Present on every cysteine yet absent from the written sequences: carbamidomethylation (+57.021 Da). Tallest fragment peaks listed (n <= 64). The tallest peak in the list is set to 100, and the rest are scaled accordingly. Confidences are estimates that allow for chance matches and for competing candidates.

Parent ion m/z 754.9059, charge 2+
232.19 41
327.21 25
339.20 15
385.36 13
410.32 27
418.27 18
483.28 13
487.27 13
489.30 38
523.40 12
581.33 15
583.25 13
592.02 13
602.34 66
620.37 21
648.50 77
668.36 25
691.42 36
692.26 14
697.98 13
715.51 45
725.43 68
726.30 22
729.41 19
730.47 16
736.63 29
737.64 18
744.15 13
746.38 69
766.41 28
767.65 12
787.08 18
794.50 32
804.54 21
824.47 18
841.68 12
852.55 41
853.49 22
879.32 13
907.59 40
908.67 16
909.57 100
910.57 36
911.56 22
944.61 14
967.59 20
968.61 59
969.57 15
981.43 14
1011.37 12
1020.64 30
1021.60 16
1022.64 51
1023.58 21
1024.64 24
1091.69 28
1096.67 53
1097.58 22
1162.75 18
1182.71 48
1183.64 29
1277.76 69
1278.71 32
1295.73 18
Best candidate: NVLCLGHILAADGR (confidence 99%)
PTMs: only the fixed ones
Molecular formula: C64H109N21O19S
Theoretical neutral mass: 1507.7929 Da
Backbone bonds with an ion: 12 of 13
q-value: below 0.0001
Protein's organism: Cutibacterium granulosum
Measured neutral mass: 1507.797 Da
Stretches of unproven order: G13-R14
Annotation: 232.19 (y2), 418.27 (y4), 489.30 (y5), 602.34 (y6), 715.51 (y7), 852.55 (y8), 909.57 (y9), 1022.64 (y10), 1182.71 (y11), 592.02 (y11++), 1295.73 (y12), 648.50 (y12++), 697.98 (y13++), 327.21 (b3), 487.27 (b4), 794.50 (b7), 907.59 (b8), 1020.64 (b9), 1091.69 (b10), 1162.75 (b11), 1277.76 (b12), 746.38 (precursor-H2O++), 853.49 (y8 M+1), 908.67 (b8 M+1), 910.57 (y9 M+1), 1021.60 (b9 M+1), 1023.58 (y10 M+1), 1183.64 (y11 M+1), 1278.71 (b12 M+1)

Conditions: Sample organism: Cutibacterium granulosum DSM 20700. Proteolysis was carried out with trypsin. Instrument used: Orbitrap Fusion Lumos. Fragmentation used: CID. Expect fragment mass errors of up to 0.5 m/z.